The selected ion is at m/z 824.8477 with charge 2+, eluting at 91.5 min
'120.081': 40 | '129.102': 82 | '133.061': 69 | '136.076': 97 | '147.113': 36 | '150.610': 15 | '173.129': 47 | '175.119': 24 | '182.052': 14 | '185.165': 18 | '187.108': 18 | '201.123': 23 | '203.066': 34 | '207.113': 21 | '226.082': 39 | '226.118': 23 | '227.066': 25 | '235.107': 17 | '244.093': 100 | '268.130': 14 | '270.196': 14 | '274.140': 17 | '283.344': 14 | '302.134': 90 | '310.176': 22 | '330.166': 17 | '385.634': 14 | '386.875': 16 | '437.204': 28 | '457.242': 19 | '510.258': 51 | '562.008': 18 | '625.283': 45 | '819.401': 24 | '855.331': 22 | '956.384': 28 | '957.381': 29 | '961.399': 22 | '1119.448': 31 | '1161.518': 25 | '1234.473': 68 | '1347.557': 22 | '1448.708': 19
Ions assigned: 147.113 y1; 510.258 y4; 625.283 y5; 855.331 y7; 956.384 y8; 1119.448 y9; 1234.473 y10; 1347.557 y11; 203.066 b2; 302.134 b3; 129.102 y1-18; 274.140 a3; 120.081 imm F; 136.076 imm Y; 957.381 y8 iso1
Candidate sequences:
1) SDVLDYTDDDFESK, 99%
Modified residues: none | Chemical formula: C70H101N15O31 | Calculated monoisotopic mass: 1647.6788 Da | Precursor mass error: +1.2 ppm | Explained intensity: 49% | Bonds covered: 9 of 13 | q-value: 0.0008 | Specificity: one end was not made by the enzyme | Residues the ladder does not order: S1-D2, F11-S13

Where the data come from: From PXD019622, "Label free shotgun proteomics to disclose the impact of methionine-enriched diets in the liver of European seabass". Sample species: Dicentrarchus labrax. Sample details: material: liver; time: 85 days of feeding. Enzymatic digestion was performed using trypsin. MS used: Q Exactive.